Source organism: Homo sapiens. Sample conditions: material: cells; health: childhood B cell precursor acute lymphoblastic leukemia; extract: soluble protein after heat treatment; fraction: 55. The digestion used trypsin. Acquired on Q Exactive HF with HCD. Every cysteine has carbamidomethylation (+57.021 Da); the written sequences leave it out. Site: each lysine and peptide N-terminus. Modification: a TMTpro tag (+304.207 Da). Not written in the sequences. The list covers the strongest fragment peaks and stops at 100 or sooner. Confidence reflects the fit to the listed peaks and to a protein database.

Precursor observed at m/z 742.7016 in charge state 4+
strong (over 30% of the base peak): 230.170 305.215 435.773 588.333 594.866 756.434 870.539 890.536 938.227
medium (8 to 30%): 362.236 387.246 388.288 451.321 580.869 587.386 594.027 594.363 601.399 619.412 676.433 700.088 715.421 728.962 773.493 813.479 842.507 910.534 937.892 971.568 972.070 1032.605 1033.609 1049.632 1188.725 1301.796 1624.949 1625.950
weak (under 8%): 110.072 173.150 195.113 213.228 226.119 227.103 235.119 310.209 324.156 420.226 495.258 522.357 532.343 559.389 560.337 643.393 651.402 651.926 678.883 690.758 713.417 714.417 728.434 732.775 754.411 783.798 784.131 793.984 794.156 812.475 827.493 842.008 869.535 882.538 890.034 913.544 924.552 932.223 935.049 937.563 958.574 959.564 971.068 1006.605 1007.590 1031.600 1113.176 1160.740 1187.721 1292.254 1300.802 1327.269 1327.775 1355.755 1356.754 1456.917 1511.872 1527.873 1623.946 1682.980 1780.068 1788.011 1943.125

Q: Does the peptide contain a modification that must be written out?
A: No, nothing to report.

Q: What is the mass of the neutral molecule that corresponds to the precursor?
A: First m/z − 1.00728, then × 4: 2966.777 Da.

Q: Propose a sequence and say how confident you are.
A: GPEPAKPPEPGKPPGPAK (secure)

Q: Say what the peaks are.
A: {"int PP": 195.11, "int GPA": 226.12, "int PE": 227.10, "whole tag": 305.22, "y3++": 310.21, "int PEP": 324.16, "b1": 362.24, "y5++": 387.25, "int PPGPA": 420.23, "y6++": 435.77, "y1": 451.32, "y2": 522.36, "a3": 560.34, "int PGK": 587.39, "b3": 588.33, "y12+++": 594.03, "y12+++ 13C": 594.36, "b6++": 594.87, "y3-H2O": 601.40, "y3": 619.41, "b7++": 643.39, "y7++": 651.93, "y4": 676.43, "b12+++": 700.09, "y9++": 728.96, "y5": 773.49, "b15+++": 783.80, "b15+++ 13C": 784.13, "y15+++": 794.16, "int PEPGK": 813.48, "int PEPAK": 827.49, "y11++": 842.01, "y11++ 13C": 842.51, "y6": 870.54, "y12++": 890.54, "int PPEPGK": 910.53, "int PEPAKP": 924.55, "b12++": 1049.63, "b6": 1188.73, "y9": 1456.92, "b9": 1511.87, "y12": 1780.07}